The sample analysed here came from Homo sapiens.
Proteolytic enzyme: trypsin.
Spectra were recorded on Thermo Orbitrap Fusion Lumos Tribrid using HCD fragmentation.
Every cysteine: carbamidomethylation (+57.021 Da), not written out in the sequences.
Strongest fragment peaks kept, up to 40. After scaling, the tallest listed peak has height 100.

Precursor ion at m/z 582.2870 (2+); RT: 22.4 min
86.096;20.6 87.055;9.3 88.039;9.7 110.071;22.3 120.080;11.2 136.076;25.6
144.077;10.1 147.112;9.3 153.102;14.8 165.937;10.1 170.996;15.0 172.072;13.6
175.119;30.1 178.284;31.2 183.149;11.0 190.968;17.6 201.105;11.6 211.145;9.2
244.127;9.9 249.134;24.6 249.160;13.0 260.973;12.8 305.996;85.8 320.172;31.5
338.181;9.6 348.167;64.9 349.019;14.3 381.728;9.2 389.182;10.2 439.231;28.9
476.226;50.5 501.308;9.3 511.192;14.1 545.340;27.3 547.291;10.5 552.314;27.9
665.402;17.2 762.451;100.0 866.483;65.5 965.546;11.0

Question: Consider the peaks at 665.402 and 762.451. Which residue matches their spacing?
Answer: Taking the difference yields 97.049, in agreement with proline (P), residue mass 97.053.

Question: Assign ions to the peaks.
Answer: 86.096 -> Imm-L/I, 87.055 -> a1, 88.039 -> Imm-D, 136.076 -> Imm-Y, 144.077 -> a2, 172.072 -> b2, 175.119 -> y1, 320.172 -> y2-H2O, 338.181 -> y2, 381.728 -> y6 2+, 439.231 -> y3, 552.314 -> y4, 665.402 -> y5, 762.451 -> y6

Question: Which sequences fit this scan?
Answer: NGDDPLLTYR
Match probability: 99%

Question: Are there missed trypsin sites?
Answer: No, none.

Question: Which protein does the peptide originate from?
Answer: Prelamin-A/C (LMNA, P02545), residues 473 to 482.

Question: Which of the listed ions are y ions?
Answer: y1, y2, y3, y4, y5 and y6.